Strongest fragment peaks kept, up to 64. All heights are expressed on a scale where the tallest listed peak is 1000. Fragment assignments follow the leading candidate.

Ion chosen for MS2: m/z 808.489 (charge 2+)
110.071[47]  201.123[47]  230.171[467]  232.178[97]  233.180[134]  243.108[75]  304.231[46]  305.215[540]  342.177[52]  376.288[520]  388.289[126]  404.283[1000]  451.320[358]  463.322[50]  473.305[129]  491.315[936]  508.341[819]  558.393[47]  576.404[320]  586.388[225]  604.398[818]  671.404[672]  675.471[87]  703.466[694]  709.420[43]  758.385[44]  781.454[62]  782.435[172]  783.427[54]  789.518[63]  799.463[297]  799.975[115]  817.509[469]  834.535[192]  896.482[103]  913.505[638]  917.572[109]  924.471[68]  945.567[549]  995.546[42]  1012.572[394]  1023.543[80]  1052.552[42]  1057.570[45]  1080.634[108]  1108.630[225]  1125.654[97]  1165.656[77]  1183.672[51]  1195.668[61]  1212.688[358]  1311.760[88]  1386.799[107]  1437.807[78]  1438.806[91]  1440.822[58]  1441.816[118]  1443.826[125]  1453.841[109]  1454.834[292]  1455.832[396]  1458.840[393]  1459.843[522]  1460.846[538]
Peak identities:
451.320	y1 +K(tmtpro)
508.341	y2 +G
671.404	y3 +Y
799.463	y4 +Q
913.505	y5 +N
1012.572	y6 +V
1125.654	y7 +I
1212.688	y8 +S
404.283	b1 +(tmtpro)-V
491.315	b2 +S
604.398	b3 +I
703.466	b4 +V
817.509	b5 +N
945.567	b6 +Q
1108.630	b7 +Y
1165.656	b8 +G
781.454	y4-18
782.435	y4-17
896.482	y5-17
995.546	y6-17
1195.668	y8-17
473.305	b2-18
586.388	b3-18
376.288	a1
463.322	a2
576.404	a3
675.471	a4
789.518	a5
917.572	a6
1080.634	a7
799.975	p-17^2
201.123	int(SI)
243.108	int(NQ)
342.177	int(VNQ)
305.215	intact tag
Leading candidate: (tmtpro)-VSIVNQYGK(tmtpro)
Estimated probability: 99%
Intensity explained: 71%
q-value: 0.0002
Protein match: RNA exonuclease 4 (REXO4, Q9GZR2)
Position in protein: 265-273
Species: Homo sapiens
Precursor neutral mass: 1614.963 Da
Order taken from the database: none

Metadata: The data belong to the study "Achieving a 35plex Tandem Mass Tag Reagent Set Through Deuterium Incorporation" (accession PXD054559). Sampled organism(s): Homo sapiens. Sample details: material: cells. Protease for the digest: trypsin. The fragmentation method was HCD.